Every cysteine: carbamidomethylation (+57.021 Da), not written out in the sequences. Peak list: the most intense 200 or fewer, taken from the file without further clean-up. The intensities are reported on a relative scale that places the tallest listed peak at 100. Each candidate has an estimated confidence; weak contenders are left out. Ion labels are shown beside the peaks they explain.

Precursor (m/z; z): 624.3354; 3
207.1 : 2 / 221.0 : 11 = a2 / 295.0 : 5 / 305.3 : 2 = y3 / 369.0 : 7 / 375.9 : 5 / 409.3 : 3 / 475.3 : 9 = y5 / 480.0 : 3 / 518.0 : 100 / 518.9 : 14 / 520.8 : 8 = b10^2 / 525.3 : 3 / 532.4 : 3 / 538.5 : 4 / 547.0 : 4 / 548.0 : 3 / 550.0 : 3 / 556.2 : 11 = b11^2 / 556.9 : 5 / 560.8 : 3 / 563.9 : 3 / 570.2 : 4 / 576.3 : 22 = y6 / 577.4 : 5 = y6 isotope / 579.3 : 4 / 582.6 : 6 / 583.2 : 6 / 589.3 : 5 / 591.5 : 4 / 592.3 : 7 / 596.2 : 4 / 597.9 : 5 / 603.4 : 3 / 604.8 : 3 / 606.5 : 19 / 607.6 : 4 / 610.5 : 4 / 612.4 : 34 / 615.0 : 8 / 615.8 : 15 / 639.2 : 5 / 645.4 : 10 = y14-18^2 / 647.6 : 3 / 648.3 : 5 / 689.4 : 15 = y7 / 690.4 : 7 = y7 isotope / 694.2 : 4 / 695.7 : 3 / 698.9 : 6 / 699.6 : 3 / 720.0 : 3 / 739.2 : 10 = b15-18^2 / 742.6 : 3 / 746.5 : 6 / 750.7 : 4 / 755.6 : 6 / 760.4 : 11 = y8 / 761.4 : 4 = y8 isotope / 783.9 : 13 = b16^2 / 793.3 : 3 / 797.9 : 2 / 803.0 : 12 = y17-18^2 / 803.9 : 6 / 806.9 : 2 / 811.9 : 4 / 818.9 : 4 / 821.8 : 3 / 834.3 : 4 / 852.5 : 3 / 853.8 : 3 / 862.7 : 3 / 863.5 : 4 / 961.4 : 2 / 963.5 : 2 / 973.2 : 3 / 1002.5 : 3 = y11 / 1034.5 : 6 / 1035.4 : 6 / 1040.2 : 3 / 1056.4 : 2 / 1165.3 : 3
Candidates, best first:
- FTLTTYAANGAAITVAGTK (0.99)
PTMs: none | Formula: C84H135N21O27 | Precursor error: +0.4 ppm | Cleavages seen: 7 of 18 | Protein: Mitochondrial outer membrane protein porin 2 (VDAC2, Q6L5I5) | Position in protein: 34-52 | Neutral mass: 1869.984 Da | Order taken from the database: F1-A8, N9-G10, V15-A16, G17-K19

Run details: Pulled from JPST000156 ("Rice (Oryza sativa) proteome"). Sample source (organism): Oryza sativa. The sample: material: undifferentiated cultured cells; extract: tryptic digest. Peptides were generated by digestion with trypsin. Data were collected on LTQ Orbitrap. Fragments were measured at unit resolution, so match them within 0.5 m/z.